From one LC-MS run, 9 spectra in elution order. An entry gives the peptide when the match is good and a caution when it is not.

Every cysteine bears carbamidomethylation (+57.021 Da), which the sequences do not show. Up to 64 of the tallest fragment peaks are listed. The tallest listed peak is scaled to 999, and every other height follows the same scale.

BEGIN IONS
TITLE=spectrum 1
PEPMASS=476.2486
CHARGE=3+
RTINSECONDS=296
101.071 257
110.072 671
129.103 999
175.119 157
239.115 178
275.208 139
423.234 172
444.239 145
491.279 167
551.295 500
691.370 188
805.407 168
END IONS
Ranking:
  HTIAQANAETDKK (prob. 0.99)
Mods: none | Calculated mass: 1425.7212 Da | Matched intensity: 92% | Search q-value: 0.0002 | Protein: DNA-directed RNA polymerase subunit beta (rpoB, Q1D7U3) | Protein positions: 636-648 | Measured neutral mass: 1425.724 Da
Fragment ions: [(129.103, "y1-H2O"), (110.072, "immonium H"), (551.295, "b5"), (101.071, "immonium Q"), (691.370, "y6"), (239.115, "b2"), (423.234, "b4"), (805.407, "y7"), (491.279, "y4"), (275.208, "y2")]

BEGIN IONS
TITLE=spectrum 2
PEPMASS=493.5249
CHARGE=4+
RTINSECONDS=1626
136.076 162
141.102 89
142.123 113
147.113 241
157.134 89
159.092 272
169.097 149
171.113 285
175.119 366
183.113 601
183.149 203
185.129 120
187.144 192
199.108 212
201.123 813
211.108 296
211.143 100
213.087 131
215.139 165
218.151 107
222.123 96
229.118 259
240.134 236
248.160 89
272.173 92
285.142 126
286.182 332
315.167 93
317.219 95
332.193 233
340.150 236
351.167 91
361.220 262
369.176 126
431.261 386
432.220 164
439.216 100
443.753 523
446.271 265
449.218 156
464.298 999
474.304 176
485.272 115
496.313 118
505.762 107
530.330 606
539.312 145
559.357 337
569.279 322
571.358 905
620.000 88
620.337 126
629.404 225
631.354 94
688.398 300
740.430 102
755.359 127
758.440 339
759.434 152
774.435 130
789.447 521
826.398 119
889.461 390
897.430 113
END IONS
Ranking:
  ITAKEDHVALANHPIVSR (prob. 0.90)
Mods: none | Calculated mass: 1970.0698 Da | Matched intensity: 16% | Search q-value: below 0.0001 | Protein: Aminopeptidase (MXAN_1197, Q1DD17) | Protein positions: 187-204 | Measured neutral mass: 1970.070 Da
Fragment ions: [(571.358, "y5"), (175.119, "y1"), (361.220, "y3"), (187.144, "a2"), (474.304, "y4"), (215.139, "b2"), (539.312, "y10²⁺"), (620.337, "y17³⁺+i"), (620.000, "y17³⁺")]

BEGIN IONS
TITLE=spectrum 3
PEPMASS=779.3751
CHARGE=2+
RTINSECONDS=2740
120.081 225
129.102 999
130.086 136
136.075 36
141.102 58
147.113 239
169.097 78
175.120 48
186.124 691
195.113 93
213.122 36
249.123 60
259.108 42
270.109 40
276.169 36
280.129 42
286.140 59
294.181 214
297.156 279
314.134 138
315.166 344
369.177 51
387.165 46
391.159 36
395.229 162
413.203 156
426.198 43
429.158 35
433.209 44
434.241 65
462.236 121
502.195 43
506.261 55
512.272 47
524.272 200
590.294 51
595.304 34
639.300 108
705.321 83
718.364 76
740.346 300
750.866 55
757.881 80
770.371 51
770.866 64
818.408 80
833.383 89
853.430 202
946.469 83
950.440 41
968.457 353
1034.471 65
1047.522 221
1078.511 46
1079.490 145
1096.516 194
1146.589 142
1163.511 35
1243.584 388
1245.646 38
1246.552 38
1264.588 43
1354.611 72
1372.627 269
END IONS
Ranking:
  GKEAHARELGCDSK (prob. 0.70)
Measured neutral mass: 1556.736 Da
Fragment ions: [(129.102, "y1-H2O"), (186.124, "b2"), (1243.584, "y11"), (315.166, "b3"), (297.156, "b3-H2O"), (1372.627, "y12"), (147.113, "y1"), (130.086, "y1-NH3"), (169.097, "b2-NH3"), (1354.611, "y12-H2O"), (770.866, "precursor-NH3²⁺"), (750.866, "y13²⁺"), (369.177, "b4-NH3"), (770.371, "precursor-H2O²⁺")]

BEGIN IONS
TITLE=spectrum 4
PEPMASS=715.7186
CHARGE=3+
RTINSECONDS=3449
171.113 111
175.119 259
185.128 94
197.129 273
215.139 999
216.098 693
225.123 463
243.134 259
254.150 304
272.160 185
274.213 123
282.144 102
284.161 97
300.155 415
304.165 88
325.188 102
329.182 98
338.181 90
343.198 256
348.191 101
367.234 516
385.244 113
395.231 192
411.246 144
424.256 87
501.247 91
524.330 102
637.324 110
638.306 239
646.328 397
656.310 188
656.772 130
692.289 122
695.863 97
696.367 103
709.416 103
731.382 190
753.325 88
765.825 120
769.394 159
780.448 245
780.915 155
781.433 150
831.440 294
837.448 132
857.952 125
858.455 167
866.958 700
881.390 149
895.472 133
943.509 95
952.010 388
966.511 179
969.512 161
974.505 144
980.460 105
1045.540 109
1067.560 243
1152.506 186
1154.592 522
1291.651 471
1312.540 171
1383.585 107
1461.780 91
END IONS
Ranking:
  ELGIATVAVHSTADANALHVR (prob. 0.99)
Mods: none | Calculated mass: 2144.1338 Da | Matched intensity: 61% | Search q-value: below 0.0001 | Measured neutral mass: 2144.134 Da
Fragment ions: [(215.139, "a2"), (866.958, "y17²⁺"), (1154.592, "y11"), (1291.651, "y12"), (225.123, "b2-H2O"), (300.155, "b3"), (646.328, "y12²⁺"), (952.010, "y19²⁺"), (831.440, "y16²⁺"), (175.119, "y1"), (243.134, "b2"), (343.198, "int(GIAT)"), (780.448, "y7"), (1067.560, "y10"), (395.231, "b4-H2O"), (731.382, "y14²⁺"), (272.160, "a3"), (966.511, "y9"), (858.455, "y17-H2O²⁺+i"), (780.915, "y15²⁺"), (411.246, "y3"), (895.472, "y8"), (857.952, "y17-H2O²⁺"), (385.244, "int(IATV)"), (171.113, "int(LG)"), (637.324, "y12-H2O²⁺"), (696.367, "y13²⁺+i"), (709.416, "y6"), (524.330, "y4"), (282.144, "b3-H2O"), (695.863, "y13²⁺"), (185.128, "int(IA)")]
Probable co-eluting peptide: TNIEGVFACGDVQDHYYR, charge 3, m/z 715.32; its peaks: b2 216.098, b3 329.182, y2 338.181, y3 501.247, y4 638.306, y6 881.390, y7 980.460, y9 1152.506, y10 1312.540

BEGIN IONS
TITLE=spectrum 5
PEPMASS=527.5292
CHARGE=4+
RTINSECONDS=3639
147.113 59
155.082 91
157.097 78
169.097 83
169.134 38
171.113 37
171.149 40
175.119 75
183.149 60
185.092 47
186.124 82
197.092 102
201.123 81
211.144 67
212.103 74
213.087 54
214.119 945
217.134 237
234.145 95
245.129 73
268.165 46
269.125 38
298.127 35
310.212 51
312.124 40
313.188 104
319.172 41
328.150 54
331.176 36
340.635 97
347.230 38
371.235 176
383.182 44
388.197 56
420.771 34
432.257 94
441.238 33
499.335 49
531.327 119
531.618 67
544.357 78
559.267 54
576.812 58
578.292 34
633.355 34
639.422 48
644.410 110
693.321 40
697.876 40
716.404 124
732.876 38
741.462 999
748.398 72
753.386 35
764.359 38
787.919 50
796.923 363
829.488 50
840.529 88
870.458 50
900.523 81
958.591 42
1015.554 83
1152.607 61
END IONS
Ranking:
  VGGGPFPTELHDAIGDQLRK (prob. 0.99)
Mods: none | Calculated mass: 2106.0858 Da | Matched intensity: 42% | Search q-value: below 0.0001 | Protein: Adenylosuccinate synthetase (purA, Q1D936) | Protein positions: 279-298 | Measured neutral mass: 2106.088 Da
Fragment ions: [(214.119, "b3"), (796.923, "y14²⁺"), (716.404, "y6"), (1015.554, "y9"), (186.124, "a3"), (900.523, "y8"), (157.097, "b2"), (544.357, "y4"), (212.103, "int(GGP)"), (748.398, "y13²⁺"), (531.618, "y14³⁺"), (1152.607, "y10"), (147.113, "y1"), (576.812, "y10²⁺"), (328.150, "int(PTE)"), (787.919, "y14-H2O²⁺"), (829.488, "y7"), (870.458, "y15²⁺"), (693.321, "int(PTELHD)"), (697.876, "y12²⁺"), (269.125, "int(GGGP)"), (578.292, "int(PTELH)"), (633.355, "y11²⁺"), (441.238, "int(PTEL)")]
Probable co-eluting peptide: VNVPLVLSGR, charge 2, m/z 527.33; its peaks: y1 175.119, b3 313.188, y3 319.172, y4 432.257, y5 531.327, y6 644.410, y7 741.462, y8 840.529

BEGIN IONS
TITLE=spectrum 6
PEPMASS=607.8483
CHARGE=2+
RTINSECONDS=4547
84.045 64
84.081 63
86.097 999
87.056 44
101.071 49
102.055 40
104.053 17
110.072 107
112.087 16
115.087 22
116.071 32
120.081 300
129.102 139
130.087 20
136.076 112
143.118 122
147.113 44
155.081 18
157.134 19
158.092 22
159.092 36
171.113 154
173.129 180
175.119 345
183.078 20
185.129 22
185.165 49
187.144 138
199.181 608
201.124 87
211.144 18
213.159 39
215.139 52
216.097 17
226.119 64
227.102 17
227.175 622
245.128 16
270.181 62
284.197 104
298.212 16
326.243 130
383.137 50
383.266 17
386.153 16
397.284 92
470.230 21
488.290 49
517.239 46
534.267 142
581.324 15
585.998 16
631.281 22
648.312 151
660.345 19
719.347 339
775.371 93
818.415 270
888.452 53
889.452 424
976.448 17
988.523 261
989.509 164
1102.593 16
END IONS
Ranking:
  LLVAVANPFDR (prob. 0.99)
Mods: none | Calculated mass: 1213.6819 Da | Matched intensity: 74% | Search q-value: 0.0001 | Protein: Type II/IV secretion system protein (MXAN_2658, Q1D8Z6) | Protein positions: 147-157 | Measured neutral mass: 1213.682 Da
Fragment ions: [(86.097, "immonium L/I"), (227.175, "b2"), (199.181, "a2"), (889.452, "y8"), (175.119, "y1"), (719.347, "y6"), (120.081, "immonium F"), (818.415, "y7"), (988.523, "y9"), (171.113, "int(VA)"), (648.312, "y5"), (534.267, "y4"), (326.243, "b3"), (143.118, "int(VA-CO)"), (284.197, "int(LVA)"), (397.284, "b4"), (270.181, "int(VAV)"), (185.165, "int(LV-CO)"), (517.239, "y4-NH3"), (87.056, "immonium N"), (213.159, "int(LV)"), (158.092, "y1-NH3"), (631.281, "y5-NH3"), (383.266, "int(LVAV)"), (245.128, "int(PF)"), (112.087, "immonium R-NH3")]

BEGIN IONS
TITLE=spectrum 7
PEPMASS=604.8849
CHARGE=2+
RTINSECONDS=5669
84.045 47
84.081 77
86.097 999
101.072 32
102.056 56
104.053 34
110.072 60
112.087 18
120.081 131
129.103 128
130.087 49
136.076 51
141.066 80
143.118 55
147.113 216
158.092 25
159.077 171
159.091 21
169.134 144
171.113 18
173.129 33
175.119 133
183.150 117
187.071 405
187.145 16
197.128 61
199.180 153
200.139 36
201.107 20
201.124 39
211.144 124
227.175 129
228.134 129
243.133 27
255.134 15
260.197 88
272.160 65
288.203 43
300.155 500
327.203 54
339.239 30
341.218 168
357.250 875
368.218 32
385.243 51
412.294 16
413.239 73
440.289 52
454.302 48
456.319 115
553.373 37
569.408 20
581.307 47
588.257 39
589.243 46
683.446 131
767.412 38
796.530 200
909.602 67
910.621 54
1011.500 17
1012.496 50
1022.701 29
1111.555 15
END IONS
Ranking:
  GELLINLVPLK (prob. 0.99)
Mods: none | Calculated mass: 1207.7540 Da | Matched intensity: 81% | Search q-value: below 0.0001 | Protein: RND transporter, hydrophobe/amphiphile efflux-1 (HAE1) family (MXAN_2967, Q1D847) | Protein positions: 605-615 | Measured neutral mass: 1207.755 Da
Fragment ions: [(86.097, "immonium L/I"), (357.250, "y3"), (300.155, "b3"), (187.071, "b2"), (147.113, "y1"), (796.530, "y7"), (159.077, "a2"), (341.218, "int(LIN)"), (199.180, "int(LL-CO)"), (169.134, "int(VP-CO)"), (683.446, "y6"), (227.175, "int(LL)"), (228.134, "int(IN)"), (129.103, "y1-H2O"), (211.144, "int(PL)"), (183.150, "int(PL-CO)"), (456.319, "y4"), (260.197, "y2"), (84.081, "immonium K-NH3"), (413.239, "b4"), (272.160, "a3"), (197.128, "int(VP)"), (102.056, "immonium E"), (327.203, "int(NLV)"), (440.289, "int(INLV)"), (385.243, "a4"), (130.087, "y1-NH3"), (454.302, "int(LLIN)"), (84.045, "immonium E-H2O"), (200.139, "int(IN-CO)"), (339.239, "y3-H2O"), (1022.701, "y9"), (243.133, "int(EL)"), (569.408, "y5")]

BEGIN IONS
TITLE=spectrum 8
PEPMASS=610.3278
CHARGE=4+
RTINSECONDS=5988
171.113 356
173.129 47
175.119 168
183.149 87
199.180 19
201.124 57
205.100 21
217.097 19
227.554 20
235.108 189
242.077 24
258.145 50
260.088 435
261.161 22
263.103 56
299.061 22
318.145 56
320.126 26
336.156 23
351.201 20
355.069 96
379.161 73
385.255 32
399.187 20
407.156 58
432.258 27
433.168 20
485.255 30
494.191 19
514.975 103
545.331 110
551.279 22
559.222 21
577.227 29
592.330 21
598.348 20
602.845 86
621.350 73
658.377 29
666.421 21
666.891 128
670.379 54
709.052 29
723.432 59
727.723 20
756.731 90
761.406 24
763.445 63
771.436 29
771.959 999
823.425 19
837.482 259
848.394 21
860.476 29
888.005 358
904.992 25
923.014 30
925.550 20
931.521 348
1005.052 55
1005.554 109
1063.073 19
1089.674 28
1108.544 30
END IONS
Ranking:
  GLSGDFSTMPLKDLVVYLGNRR (prob. 0.99)
Mods: none | Calculated mass: 2437.2788 Da | Matched intensity: 85% | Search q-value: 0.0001 | Protein: PatA-like N-terminal domain-containing protein (MXAN_3211, Q1D7G1) | Protein positions: 3-24 | Measured neutral mass: 2437.282 Da
Fragment ions: [(771.959, "y13²⁺"), (260.088, "int(SGD)"), (888.005, "y15²⁺"), (171.113, "b2"), (931.521, "y16²⁺"), (837.482, "y14²⁺"), (235.108, "int(FS)"), (175.119, "y1"), (666.891, "y11²⁺"), (545.331, "y9²⁺"), (1005.554, "y17²⁺+i"), (514.975, "y13³⁺"), (756.731, "y20³⁺"), (602.845, "y10²⁺"), (621.350, "y16³⁺"), (763.445, "y13-NH3²⁺"), (723.432, "y12²⁺"), (407.156, "int(SGDF)"), (201.124, "int(LS)"), (263.103, "int(DF)"), (318.145, "int(FST-H2O)"), (1005.052, "y17²⁺"), (670.379, "y17³⁺"), (258.145, "b3"), (173.129, "int(LS-CO)"), (485.255, "y4-NH3"), (923.014, "y16-NH3²⁺"), (658.377, "y11-NH3²⁺"), (860.476, "y7-NH3"), (320.126, "int(GDF)"), (761.406, "y6-NH3"), (242.077, "int(SGD-H2O)"), (336.156, "int(FST)"), (666.421, "int(PLKDLV)"), (727.723, "y19³⁺"), (598.348, "y5-NH3"), (217.097, "int(FS-H2O)")]

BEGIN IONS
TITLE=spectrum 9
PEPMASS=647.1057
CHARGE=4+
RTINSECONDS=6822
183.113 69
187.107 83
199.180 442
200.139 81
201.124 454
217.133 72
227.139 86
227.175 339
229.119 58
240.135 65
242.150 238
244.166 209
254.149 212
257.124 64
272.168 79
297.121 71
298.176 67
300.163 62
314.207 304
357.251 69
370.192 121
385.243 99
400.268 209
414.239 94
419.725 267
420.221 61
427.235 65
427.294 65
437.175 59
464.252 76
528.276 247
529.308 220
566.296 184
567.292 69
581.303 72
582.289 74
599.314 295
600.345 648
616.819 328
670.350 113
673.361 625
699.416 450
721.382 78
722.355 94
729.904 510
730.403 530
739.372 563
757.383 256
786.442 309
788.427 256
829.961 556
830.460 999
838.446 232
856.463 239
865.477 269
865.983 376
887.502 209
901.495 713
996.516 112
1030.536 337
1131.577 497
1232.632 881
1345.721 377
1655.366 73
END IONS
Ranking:
  TALQNAASVASLLLTTEAMVAERPK (prob. 0.99)
Mods: none | Calculated mass: 2584.3894 Da | Matched intensity: 86% | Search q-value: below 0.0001 | Protein: Chaperonin GroEL 1 (groEL1, Q1D3Y5) | Protein positions: 501-525 | Measured neutral mass: 2584.394 Da
Fragment ions: [(830.460, "y7"), (1232.632, "y11"), (901.495, "y8"), (600.345, "y5"), (673.361, "y12²⁺"), (739.372, "b8-H2O"), (829.961, "y15²⁺"), (730.403, "y13²⁺+i"), (729.904, "y13²⁺"), (1131.577, "y10"), (201.124, "int(SL)"), (699.416, "y6"), (199.180, "int(LL-CO)"), (1345.721, "y12"), (865.983, "y16²⁺+i"), (227.175, "int(LL)"), (1030.536, "y9"), (616.819, "y11²⁺"), (786.442, "y14²⁺"), (314.207, "int(SLL)"), (599.314, "b6"), (865.477, "y16²⁺"), (757.383, "b8"), (528.276, "b5"), (856.463, "b9"), (242.150, "int(LQ)"), (838.446, "b9-H2O"), (529.308, "y4"), (244.166, "y2"), (400.268, "y3"), (566.296, "y10²⁺"), (670.350, "b7"), (996.516, "b11-H2O"), (385.243, "int(ASLL)"), (414.239, "b4"), (227.139, "y2-NH3"), (187.107, "int(SV)"), (721.382, "y13-NH3²⁺"), (582.289, "b6-NH3"), (581.303, "b6-H2O"), (183.113, "int(SL-H2O)"), (427.294, "int(SLLL)"), (257.124, "int(NAA)")]

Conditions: Source organism: Myxococcus xanthus DK 1622. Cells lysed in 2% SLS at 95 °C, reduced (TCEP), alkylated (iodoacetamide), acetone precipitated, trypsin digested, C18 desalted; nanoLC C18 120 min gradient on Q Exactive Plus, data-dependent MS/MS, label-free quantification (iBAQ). Conditions of this sample: strain: DK1622 derivative. Digestion of the proteins employed trypsin.